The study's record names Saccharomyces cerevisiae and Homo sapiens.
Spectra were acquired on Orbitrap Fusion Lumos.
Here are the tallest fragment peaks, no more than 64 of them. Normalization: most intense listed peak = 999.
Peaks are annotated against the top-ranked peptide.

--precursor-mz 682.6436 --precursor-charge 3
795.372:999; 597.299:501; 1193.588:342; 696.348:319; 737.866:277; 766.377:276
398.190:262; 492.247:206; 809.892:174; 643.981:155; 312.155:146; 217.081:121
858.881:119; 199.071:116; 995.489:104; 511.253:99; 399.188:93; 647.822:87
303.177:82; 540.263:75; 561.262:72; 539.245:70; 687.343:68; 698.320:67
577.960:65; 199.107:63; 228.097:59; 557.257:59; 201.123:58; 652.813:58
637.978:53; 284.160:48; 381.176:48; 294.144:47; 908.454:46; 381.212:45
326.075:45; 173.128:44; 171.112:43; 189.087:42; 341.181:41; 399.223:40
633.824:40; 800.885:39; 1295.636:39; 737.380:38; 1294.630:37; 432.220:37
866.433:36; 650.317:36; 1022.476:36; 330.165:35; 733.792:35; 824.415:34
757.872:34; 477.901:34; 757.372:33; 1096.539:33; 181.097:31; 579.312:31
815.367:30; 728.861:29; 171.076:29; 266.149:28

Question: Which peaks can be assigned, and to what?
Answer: 303.177 (y2); 432.220 (y3); 561.262 (y4); 698.320 (y5); 795.372 (y6); 398.190 (y6^2); 908.454 (y7); 995.489 (y8); 1096.539 (y9); 1193.588 (y10); 597.299 (y10^2); 1294.630 (y11); 647.822 (y11^2); 696.348 (y12^2); 815.367 (y14^2); 858.881 (y15^2); 217.081 (b2); 330.165 (b3); 540.263 (y9-NH3^2); 687.343 (y12-H2O^2); 737.866 (y13-H3PO4^2); 766.377 (y14-H3PO4^2); 809.892 (y15-H3PO4^2); 866.433 (y16-H3PO4^2); 199.071 (b2-H2O); 312.155 (b3-H2O); 399.188 (b4-H2O); 557.257 (b6-H3PO4); 189.087 (a2); 171.112 (int PT-CO); 173.128 (int SI-CO); 181.097 (int PT-H2O); 199.107 (int PT); 201.123 (int SI); 326.075 (int SGT[Phospho]); 399.223 (int PTSI); 1295.636 (y11 13C)

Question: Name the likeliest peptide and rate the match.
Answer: ESISGT[Phospho]PTPTSIPHEEQR - 99%